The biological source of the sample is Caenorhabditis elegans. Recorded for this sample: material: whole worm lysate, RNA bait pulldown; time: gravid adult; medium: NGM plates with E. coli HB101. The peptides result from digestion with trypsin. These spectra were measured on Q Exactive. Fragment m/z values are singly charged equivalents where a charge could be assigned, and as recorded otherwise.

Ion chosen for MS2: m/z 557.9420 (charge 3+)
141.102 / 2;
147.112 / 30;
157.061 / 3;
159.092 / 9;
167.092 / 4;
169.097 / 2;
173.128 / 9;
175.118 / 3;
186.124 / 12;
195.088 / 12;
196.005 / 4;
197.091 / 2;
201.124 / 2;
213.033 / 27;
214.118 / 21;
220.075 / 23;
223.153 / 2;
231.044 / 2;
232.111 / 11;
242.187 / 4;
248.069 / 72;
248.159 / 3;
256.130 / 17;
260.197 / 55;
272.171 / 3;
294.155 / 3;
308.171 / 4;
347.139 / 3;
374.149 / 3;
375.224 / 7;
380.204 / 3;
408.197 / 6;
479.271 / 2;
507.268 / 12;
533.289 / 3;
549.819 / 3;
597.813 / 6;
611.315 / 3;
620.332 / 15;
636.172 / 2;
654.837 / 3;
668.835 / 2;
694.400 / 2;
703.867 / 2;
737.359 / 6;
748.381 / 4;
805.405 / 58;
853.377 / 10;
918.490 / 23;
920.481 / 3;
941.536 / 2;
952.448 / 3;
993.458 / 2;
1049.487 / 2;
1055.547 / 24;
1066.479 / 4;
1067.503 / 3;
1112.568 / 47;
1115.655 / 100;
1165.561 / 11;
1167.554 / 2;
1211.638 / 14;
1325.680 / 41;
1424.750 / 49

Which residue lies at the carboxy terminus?
Lysine, i.e. K.

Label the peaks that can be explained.
147.112: y1
260.197: y2
375.224: y3
533.289: y5
748.381: y7
805.405: y8
918.490: y9
1055.547: y10
1112.568: y11
1211.638: y12
1325.680: y13
1424.750: y14
248.069: b2
347.139: b3
242.187: y2-H2O
597.813: y12-NH3++
654.837: y13-NH3++
703.867: y14-H2O++
220.075: a2
167.092: internal GH-CO
186.124: internal VN-CO
195.088: internal GH
214.118: internal VN
294.155: internal VGH
308.171: internal GHL
374.149: internal C[Carbamidomethyl]VN
408.197: internal NVGH

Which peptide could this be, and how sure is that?
SC[Carbamidomethyl]VNVGHLGQSSADLK - secure

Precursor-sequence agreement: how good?
From the calculated m/z, 557.9421, an error of -0.3 ppm follows.

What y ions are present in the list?
y1, y2, y3, y5, y7, y8, y9, y10, y11, y12, y13 and y14.

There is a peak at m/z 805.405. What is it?
The peak at m/z 805.405 comes from y8, that is, the last 8 residues (GQSSADLK), charge 1+.